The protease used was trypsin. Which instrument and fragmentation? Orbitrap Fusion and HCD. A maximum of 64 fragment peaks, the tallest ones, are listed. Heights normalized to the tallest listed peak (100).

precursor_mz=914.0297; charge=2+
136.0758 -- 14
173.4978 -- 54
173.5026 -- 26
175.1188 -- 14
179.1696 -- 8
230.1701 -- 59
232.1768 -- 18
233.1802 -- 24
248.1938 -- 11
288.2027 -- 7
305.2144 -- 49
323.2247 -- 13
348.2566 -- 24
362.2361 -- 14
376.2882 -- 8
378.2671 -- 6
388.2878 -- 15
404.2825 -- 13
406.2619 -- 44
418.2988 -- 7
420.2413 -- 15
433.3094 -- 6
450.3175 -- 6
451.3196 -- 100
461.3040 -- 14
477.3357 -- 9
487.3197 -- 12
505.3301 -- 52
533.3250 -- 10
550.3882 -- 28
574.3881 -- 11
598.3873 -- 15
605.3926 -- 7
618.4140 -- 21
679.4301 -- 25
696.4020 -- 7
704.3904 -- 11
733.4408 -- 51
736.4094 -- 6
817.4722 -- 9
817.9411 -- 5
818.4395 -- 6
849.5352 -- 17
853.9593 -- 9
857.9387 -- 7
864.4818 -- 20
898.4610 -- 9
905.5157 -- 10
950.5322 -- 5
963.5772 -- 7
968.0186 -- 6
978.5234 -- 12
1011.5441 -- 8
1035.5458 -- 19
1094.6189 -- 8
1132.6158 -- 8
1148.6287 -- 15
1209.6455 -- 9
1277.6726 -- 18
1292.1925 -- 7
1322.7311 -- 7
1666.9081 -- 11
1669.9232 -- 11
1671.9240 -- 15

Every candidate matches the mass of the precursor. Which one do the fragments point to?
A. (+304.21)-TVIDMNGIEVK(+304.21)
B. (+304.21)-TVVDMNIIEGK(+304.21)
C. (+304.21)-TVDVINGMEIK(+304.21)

It's A: (+304.21)-TVIDMNGIEVK(+304.21). b and y ions matched: 17 for A, 4 for B and 4 for C.

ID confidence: 99%
Assignments: 305.2144 [tag ion], 378.2671 [a1+], 406.2619 [b1+], 433.3094 [y1-H2O+], 451.3196 [y1+], 477.3357 [a2+], 487.3197 [b2-H2O+], 505.3301 [b2+], 550.3882 [y2+], 618.4140 [b3+], 679.4301 [y3+], 733.4408 [b4+], 849.5352 [y5+], 864.4818 [b5+], 905.5157 [parent-NH3++], 950.5322 [a6+], 963.5772 [y6+], 978.5234 [b6+], 1035.5458 [b7+], 1094.6189 [y7+], 1148.6287 [b8+], 1209.6455 [y8+], 1277.6726 [b9+], 1322.7311 [y9+]